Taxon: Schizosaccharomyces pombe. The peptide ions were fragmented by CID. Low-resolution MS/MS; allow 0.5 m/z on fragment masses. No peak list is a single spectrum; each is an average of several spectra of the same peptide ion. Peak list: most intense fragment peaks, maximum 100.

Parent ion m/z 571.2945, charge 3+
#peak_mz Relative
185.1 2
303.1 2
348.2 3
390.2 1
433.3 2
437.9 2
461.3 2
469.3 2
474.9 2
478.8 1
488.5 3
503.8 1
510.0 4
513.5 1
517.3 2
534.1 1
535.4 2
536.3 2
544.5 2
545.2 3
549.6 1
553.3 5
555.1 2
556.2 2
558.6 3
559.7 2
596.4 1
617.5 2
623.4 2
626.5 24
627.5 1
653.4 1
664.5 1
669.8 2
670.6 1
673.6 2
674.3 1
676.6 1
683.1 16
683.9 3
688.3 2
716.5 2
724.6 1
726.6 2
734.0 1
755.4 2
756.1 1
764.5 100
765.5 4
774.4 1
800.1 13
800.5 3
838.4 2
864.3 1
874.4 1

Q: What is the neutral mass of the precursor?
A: Taking the proton mass 1.00728 off the m/z and then multiplying by 3 gives 1710.862 Da.

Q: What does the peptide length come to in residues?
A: Length: 14 residues.

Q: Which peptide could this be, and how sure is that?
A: IAYLIYTGEHFQEK
Confidence: 99%

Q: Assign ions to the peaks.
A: b(2) 185.1 | b(3) 348.2 | y(7)(2+) 437.9 | b(4) 461.3 | y(8)(2+) 488.5 | y(12)(3+) 510.0 | y(10)(2+) 626.5 | y(11)(2+) 683.1 | y(12)(2+) 764.5 | y(13)(2+) 800.1 | b(7) 838.4

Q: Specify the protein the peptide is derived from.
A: Probable coatomer subunit gamma (sec21, P87140), residues 47 to 60.

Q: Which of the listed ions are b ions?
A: b2, b3, b4 and b7.

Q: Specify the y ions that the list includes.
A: y7, y8, y10, y11, y12 and y13.